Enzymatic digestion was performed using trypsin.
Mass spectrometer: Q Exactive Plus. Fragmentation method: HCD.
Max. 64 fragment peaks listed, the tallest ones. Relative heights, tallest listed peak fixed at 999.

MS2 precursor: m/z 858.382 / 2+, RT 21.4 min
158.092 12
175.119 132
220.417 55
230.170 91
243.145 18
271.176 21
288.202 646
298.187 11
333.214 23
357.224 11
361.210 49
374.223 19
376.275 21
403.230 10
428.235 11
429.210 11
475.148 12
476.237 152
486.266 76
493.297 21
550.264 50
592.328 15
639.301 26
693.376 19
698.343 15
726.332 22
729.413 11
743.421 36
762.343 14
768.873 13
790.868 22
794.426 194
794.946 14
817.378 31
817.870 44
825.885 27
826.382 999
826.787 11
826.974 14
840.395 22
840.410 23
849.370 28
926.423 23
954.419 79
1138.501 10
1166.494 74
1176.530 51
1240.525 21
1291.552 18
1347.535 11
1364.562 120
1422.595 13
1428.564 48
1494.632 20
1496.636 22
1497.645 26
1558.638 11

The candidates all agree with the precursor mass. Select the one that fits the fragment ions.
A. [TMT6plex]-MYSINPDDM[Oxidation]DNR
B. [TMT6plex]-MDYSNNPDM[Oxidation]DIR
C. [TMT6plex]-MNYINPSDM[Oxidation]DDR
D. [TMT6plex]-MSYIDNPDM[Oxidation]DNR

Selected: B, [TMT6plex]-MDYSNNPDM[Oxidation]DIR. Ion types: b and y; matched: 2 for A, 13 for B, 2 for C and 2 for D.

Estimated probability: 99%
Fragment annotation: 175.119 y1 +R | 288.202 y2 +I | 403.230 y3 +D | 550.264 y4 +M[Oxidation] | 762.343 y6 +PD | 1240.525 y10 | 361.210 b1 +[TMT6plex]-M | 476.237 b2 +D | 639.301 b3 +Y | 726.332 b4 +S | 954.419 b6 +NN | 1166.494 b8 +PD | 1428.564 b10 +M[Oxidation]D | 158.092 y1-NH3 | 271.176 y2-NH3 | 486.266 y4-CH4SO | 698.343 y6-CH4SO | 1176.530 y10-CH4SO | 1291.552 y11-CH4SO | 1364.562 b10-CH4SO | 333.214 a1 | 926.423 a6 | 1138.501 a8 | 826.382 parent-CH4SO^2+ | 849.370 parent-H2O^2+ | 475.148 internal PDM[Oxidation]D | 230.170 tag ion